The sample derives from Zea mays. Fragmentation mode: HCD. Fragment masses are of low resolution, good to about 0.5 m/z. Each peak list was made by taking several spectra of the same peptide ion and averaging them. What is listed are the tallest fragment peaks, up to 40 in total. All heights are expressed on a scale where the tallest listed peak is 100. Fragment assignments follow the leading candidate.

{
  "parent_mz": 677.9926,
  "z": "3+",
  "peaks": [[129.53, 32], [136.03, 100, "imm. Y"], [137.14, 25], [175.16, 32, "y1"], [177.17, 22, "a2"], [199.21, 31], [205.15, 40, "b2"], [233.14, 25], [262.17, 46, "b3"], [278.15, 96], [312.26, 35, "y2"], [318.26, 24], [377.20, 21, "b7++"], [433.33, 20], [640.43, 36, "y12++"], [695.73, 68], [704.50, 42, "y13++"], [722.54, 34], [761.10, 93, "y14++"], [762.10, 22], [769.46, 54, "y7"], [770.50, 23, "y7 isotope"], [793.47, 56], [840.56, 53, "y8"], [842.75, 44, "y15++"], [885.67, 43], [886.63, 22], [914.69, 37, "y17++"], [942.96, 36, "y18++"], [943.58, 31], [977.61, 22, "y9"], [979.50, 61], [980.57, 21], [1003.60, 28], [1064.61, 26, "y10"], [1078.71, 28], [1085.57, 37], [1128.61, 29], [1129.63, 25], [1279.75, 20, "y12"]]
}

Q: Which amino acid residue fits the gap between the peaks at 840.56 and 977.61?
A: The separation is 137.05, consistent with histidine (H) at residue mass 137.06.

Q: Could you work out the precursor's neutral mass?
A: 2030.956 Da. Working: subtract the proton mass 1.00728 from the m/z, then multiply by 3.

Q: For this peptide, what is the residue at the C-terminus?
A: Arginine [R].

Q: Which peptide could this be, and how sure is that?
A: FGGSYLQNTSHAGTGLEHR
Reliability: 0.99
Lower-ranked matches: none

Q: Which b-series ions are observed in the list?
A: b2, b3 and b7.

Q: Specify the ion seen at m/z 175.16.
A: m/z 175.16 is due to y1, that is, the last residue (R), charge 1+.

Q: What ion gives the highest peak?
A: You are looking at imm. Y at m/z 136.03, which corresponds to the immonium ion of tyrosine.

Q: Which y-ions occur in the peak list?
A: y1, y2, y7, y8, y9, y10, y12, y13, y14, y15, y17 and y18.